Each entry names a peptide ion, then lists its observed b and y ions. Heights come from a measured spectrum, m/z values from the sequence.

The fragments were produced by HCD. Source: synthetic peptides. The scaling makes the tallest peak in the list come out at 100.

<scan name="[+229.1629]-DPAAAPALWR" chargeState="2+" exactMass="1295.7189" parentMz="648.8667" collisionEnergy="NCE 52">
<masses>175.119 345.197 361.198 442.250 474.282 513.287 545.319 584.324 642.372 655.361 713.409 752.414 784.446 823.451 855.484 952.536</masses>
<heights>72 100 11 13 3 35 2 47 5 27 2 2 2 2 2 9</heights>
<assignment>"y1" "b1" "y2" "b2" "y3" "b3" "y4" "b4" "y5" "b5" "y6" "b6" "y7" "b7" "y8" "y9"</assignment>
</scan>

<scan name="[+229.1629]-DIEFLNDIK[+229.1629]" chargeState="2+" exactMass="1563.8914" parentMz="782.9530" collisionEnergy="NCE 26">
<masses>345.197 376.276 458.281 489.360 587.324 604.387 718.430 734.392 831.514 847.476 961.519 978.582 1076.546 1107.625 1189.630 1220.709</masses>
<heights>26 32 17 100 32 8 20 18 16 16 7 20 64 13 11 9</heights>
<assignment>"b1" "y1" "b2" "y2" "b3" "y3" "y4" "b4" "y5" "b5" "b6" "y6" "b7" "y7" "b8" "y8"</assignment>
</scan>

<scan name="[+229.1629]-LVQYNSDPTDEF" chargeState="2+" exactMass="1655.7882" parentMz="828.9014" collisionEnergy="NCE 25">
<masses>166.086 295.129 343.254 410.156 442.323 570.381 608.256 723.283 733.445 847.488 934.520 1049.547 1247.647 1362.674</masses>
<heights>3 5 3 3 9 13 38 4 11 14 13 100 8 13</heights>
<assignment>"y1" "y2" "b1" "y3" "b2" "b3" "y5" "y6" "b4" "b5" "b6" "b7" "b9" "b10"</assignment>
</scan>